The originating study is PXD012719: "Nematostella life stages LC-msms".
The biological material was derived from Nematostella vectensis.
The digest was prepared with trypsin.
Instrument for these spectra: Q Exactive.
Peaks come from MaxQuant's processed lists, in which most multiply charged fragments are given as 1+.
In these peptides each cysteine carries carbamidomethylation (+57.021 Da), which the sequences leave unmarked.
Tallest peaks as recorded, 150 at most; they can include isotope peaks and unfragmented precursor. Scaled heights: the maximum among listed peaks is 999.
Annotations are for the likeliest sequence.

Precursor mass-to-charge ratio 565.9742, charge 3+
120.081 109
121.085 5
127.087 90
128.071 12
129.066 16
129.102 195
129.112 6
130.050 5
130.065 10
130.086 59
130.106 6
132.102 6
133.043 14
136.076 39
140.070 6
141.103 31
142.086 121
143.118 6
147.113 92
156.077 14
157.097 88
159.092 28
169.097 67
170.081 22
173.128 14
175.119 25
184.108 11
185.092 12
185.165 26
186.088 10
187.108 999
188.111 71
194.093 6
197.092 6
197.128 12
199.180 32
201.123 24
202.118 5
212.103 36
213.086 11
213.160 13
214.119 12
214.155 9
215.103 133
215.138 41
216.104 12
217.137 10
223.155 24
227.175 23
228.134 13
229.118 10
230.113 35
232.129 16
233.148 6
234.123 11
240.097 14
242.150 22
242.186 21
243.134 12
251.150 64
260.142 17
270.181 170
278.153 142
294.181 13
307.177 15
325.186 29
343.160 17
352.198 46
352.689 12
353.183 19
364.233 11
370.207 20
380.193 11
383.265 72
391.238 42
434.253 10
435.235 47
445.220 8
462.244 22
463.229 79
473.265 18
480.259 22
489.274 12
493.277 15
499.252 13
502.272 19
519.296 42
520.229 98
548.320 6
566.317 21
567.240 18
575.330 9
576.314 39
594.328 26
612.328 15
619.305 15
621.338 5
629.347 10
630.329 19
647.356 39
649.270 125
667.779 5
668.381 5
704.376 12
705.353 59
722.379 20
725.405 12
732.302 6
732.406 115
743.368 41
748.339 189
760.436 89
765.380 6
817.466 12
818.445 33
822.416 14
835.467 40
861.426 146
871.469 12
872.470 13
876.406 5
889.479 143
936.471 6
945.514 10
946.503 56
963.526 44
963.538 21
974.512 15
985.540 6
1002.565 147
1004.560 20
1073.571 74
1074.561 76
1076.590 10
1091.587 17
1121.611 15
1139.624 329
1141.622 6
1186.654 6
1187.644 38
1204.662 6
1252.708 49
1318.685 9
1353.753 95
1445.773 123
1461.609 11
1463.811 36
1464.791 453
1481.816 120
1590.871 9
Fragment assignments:
- 147.113: y1 +K
- 278.153: y2 +M
- 391.238: y3 +I
- 519.296: y4 +Q
- 647.356: y5 +Q
- 760.436: y6 +L
- 889.479: y7 +E
- 1002.565: y8 +L
- 1139.624: y9 +H
- 1252.708: y10 +L
- 1353.753: y11 +T
- 1481.816: y12 +Q
- 215.103: b2 +DV
- 343.160: b3 +Q
- 936.471: b8
- 129.102: y1-H2O
- 130.086: y1-NH3
- 260.142: y2-H2O
- 502.272: y4-NH3
- 630.329: y5-NH3
- 871.469: y7-H2O
- 985.540: y8-NH3
- 493.277: y8-NH3++
- 1121.611: y9-H2O
- 668.381: y11-H2O++
- 1463.811: y12-H2O
- 1464.791: y12-NH3
- 732.406: y12-H2O++
- 197.092: b2-H2O
- 187.108: a2
- 197.128: int(TL-H2O)
- 202.118: int(QT-CO)
- 212.103: int(QT-H2O)
- 214.155: int(LQ-CO)
- 215.138: int(TL)
- 223.155: int(LH-CO)
- 228.134: int(VQ)
- 230.113: int(QT)
- 242.150: int(LQ)
- 243.134: int(LE)
- 251.150: int(LH)
- 352.198: int(TLH)
- 364.233: int(LHL)
- 370.207: int(LQQ)
- 380.193: int(HLE)
- 480.259: int(QTLH)
- 499.252: int(ELQQ)
- 188.111: a2 isotope
- 216.104: b2 isotope
- 872.470: y7-H2O isotope
Plausible peptides:
1. DVQTLHLELQQIMK [confident, 99%]
Modifications: none; Formula: C74H126N20O23S; Intensity explained: 56%; Bond coverage: 12 of 13; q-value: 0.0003; Protein's organism: Nematostella vectensis